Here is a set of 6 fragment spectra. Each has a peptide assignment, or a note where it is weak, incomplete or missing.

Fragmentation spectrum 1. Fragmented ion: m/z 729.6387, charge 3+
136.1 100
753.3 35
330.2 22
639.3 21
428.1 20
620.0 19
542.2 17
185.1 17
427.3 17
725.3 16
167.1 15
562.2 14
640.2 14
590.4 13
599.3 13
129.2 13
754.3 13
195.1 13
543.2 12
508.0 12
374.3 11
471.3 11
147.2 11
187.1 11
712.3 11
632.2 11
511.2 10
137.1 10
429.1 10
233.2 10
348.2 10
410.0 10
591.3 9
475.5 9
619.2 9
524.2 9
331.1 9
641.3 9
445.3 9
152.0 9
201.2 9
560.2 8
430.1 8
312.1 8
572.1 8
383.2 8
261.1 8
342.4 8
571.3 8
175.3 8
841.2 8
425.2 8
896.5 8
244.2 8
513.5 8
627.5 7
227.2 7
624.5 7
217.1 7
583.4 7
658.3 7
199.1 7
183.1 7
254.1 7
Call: not identified
Neutral mass: 2185.894 Da

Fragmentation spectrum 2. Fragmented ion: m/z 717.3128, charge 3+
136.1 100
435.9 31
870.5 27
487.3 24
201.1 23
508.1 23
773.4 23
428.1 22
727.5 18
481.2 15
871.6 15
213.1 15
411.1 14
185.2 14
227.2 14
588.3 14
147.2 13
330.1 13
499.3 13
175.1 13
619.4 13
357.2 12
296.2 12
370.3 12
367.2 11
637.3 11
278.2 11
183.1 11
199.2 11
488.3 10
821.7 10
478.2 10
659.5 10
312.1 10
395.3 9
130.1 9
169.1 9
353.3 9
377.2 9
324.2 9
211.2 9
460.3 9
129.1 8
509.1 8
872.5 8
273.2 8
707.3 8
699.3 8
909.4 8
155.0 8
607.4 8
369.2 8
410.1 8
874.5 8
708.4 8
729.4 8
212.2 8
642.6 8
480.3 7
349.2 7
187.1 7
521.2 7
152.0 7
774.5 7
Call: unassigned
Neutral mass: 2148.917 Da

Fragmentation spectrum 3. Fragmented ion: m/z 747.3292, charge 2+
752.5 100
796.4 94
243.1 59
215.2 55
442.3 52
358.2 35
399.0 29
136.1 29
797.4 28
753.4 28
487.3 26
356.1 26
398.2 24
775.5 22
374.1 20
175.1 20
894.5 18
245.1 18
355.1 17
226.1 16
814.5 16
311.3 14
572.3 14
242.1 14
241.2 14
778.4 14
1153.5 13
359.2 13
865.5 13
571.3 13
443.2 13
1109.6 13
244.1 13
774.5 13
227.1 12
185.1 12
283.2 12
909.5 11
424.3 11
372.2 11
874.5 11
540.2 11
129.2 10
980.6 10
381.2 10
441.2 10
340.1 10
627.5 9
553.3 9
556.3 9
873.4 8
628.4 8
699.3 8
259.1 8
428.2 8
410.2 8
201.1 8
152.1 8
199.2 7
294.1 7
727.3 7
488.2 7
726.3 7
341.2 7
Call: LEEDLPQEPT[Phospho]SR
Estimated confidence: toss-up
Alternative assignments: LEEDLPQEPTS[Phospho]R - toss-up
Species: Mus musculus
Neutral mass: 1492.644 Da
Peaks accounted for for the first candidate: 796.4 y7-98, 243.1 b2, 215.2 a2, 442.3 y4-98, 487.3 b4, 175.1 y1, 894.5 y7, 572.3 a5, 1153.5 y10-98, 571.3 y5-98, 909.5 y8-98, 372.2 b3, 540.2 y4, 699.3 y6-98, 488.2 b4 isotope

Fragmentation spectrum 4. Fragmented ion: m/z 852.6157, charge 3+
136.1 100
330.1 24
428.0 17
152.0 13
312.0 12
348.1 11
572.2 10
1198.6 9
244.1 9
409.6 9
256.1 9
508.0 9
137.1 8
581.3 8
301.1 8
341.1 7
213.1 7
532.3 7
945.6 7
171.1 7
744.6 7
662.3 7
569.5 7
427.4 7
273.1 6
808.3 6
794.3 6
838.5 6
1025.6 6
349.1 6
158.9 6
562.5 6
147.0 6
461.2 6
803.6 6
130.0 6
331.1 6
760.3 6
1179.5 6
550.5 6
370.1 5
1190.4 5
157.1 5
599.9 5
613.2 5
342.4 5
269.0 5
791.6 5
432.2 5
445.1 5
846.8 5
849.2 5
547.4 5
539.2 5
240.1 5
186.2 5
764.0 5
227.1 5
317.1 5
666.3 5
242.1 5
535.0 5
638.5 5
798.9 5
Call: no reliable match
Neutral mass: 2554.825 Da

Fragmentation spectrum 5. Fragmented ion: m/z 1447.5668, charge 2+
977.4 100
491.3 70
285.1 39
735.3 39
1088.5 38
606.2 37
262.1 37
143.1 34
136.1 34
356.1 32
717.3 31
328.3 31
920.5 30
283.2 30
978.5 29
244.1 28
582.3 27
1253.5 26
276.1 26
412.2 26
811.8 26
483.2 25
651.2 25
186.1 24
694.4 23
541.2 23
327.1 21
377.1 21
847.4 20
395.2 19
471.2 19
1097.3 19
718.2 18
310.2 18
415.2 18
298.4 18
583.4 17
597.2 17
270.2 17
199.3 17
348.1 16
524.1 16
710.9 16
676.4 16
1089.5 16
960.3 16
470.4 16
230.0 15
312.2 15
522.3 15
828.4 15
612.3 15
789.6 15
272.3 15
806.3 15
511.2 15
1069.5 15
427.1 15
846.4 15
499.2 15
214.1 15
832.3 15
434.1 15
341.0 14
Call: unassigned
Neutral mass: 2893.119 Da

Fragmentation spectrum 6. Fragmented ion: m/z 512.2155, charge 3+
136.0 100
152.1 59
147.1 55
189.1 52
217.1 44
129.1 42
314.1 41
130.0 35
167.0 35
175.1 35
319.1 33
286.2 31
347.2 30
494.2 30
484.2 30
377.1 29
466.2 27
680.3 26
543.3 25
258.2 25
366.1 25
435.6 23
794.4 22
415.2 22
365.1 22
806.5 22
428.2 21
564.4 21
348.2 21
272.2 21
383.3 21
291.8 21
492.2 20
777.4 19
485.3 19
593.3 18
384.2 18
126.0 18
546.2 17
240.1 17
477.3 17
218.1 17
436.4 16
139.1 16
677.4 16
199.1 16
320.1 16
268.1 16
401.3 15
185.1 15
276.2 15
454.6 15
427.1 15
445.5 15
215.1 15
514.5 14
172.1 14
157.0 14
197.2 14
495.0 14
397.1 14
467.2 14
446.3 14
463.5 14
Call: ESS[Phospho]PFINSTDTEK
Estimated confidence: very likely
Alternative assignments: ES[Phospho]SPFINSTDTEK - long shot
Mass error: +0.7 ppm
Matched intensity: 26%
Species: Mus musculus
Neutral mass: 1533.625 Da
Peaks accounted for for the first candidate: 147.1 y1, 189.1 a2, 217.1 b2, 129.1 y1-18, 286.2 b3-98, 377.1 y3, 680.3 y6, 258.2 y2-18, 794.4 y7, 428.2 b7^2, 492.2 y4, 593.3 y5, 276.2 y2

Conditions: Species sampled: Mus musculus. Source instrument: Orbitrap Fusion Lumos. Fragment tolerance: 0.5 m/z.